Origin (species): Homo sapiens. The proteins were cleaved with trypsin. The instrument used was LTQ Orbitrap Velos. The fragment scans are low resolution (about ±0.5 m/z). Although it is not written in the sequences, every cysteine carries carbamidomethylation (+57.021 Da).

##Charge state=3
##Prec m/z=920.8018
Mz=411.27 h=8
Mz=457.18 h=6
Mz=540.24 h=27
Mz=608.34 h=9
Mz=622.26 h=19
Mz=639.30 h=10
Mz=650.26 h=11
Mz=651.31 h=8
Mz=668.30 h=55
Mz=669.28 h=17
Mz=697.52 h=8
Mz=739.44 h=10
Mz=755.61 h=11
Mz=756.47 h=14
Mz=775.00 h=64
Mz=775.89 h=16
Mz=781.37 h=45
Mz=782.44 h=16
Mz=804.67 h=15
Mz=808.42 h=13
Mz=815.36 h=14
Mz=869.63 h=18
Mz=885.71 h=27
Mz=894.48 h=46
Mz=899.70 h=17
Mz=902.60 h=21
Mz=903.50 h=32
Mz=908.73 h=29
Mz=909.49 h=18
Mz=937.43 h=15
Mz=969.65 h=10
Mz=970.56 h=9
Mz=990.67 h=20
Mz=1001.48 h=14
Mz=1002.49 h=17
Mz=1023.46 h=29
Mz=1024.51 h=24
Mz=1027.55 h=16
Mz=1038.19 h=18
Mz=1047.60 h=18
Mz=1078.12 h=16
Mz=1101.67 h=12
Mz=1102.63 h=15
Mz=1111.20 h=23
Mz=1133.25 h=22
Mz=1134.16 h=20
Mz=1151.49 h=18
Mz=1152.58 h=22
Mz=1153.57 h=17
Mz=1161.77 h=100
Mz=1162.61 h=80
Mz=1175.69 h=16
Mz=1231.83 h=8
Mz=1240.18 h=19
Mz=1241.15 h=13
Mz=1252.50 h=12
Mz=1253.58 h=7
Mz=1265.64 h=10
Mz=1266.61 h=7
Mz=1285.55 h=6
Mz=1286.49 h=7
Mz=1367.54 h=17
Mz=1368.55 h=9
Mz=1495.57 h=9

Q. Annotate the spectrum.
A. y3 at 411.27, y4 at 540.24, y5 at 668.30, y6 at 781.37, y7 at 894.48, y8 at 1023.46, y9 at 1151.49, y10 at 1252.50, y11 at 1367.54, y12 at 1495.57, b6 at 608.34, b8 at 808.42, b9 at 937.43, b11 at 1152.58, b12 at 1265.64, b13 2+ at 697.52, b16 2+ at 869.63, b18 2+ at 990.67, b20 2+ at 1111.20, b21 2+ at 1175.69, b22 2+ at 1240.18, y5-H2O at 650.26, y12-H2O 2+ at 739.44, y15-H2O 2+ at 903.50, b19-H2O 2+ at 1038.19, y5 isotope at 669.28, y6 isotope at 782.44, b11 isotope at 1153.57, y10 isotope at 1253.58, b12 isotope at 1266.61, y11 isotope at 1368.55

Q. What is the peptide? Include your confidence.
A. FAK[Label:2H(4)]DAASLESQLQDTQELLQEETR[Label:13C(6)], 0.99

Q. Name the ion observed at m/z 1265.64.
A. m/z 1265.64 corresponds to b12, i.e. the first 12 residues (FAKDAASLESQL), charge 1+.

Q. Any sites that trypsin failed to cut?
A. Zero.

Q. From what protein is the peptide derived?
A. Myosin-10 (MYH10, P35580), residues 1306 to 1329.

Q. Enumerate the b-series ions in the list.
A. b6, b8, b9, b11, b12, b13, b16, b18, b20, b21 and b22.